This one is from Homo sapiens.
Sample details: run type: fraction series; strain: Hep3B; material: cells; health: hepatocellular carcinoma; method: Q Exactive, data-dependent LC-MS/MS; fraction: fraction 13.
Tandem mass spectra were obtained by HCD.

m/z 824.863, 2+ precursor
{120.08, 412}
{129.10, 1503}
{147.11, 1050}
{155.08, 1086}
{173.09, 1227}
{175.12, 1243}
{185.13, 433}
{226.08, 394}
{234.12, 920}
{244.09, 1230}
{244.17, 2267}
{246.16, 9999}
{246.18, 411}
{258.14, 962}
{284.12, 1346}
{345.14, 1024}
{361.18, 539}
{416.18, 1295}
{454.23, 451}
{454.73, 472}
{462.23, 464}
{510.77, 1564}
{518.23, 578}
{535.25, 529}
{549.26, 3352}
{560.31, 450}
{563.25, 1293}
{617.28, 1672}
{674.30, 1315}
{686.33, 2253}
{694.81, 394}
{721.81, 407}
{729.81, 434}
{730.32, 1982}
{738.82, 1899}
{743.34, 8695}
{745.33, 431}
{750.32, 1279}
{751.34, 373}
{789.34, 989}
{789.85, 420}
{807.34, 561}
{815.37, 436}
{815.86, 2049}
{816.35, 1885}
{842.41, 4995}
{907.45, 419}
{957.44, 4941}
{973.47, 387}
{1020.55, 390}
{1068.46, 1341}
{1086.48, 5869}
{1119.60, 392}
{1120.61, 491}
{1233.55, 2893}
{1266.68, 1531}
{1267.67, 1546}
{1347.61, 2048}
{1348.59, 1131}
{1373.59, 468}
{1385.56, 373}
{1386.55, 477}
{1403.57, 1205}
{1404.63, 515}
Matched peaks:
  175.12 y1+
  246.16 y2+
  361.18 y3+
  462.23 y4+
  549.26 y5+
  686.33 y6+
  743.34 y7+
  842.41 y8+
  957.44 y9+
  1086.48 y10+
  1233.55 y11+
  617.28 y11++
  1347.61 y12+
  674.30 y12++
  738.82 y13++
  789.34 y14++
  173.09 b2+
  416.18 b4+
  563.25 b5+
  1403.57 b13+
  1068.46 y10-H2O+
  729.81 y13-H2O++
  730.32 y13-NH3++
  155.08 b2-H2O+
  284.12 b3-H2O+
  1385.56 b13-H2O+
  1386.55 b13-NH3+
  535.25 a5+
  815.86 p-H2O++
  816.35 p-NH3++
  226.08 int(EN-H2O)
  244.09 int(EN)
  345.14 int(TEN)
  120.08 F immonium
Proposed peptide: ATENFEDVGHSTDAR [0.99]
Modifications: none | Chemical formula: C67H101N21O28 | Theoretical neutral mass: 1647.7125 Da | Intensity explained: 76% | Bond coverage: 14 of 14 | Protein's organism: Homo sapiens | Precursor neutral mass: 1647.711 Da | Order taken from the database: none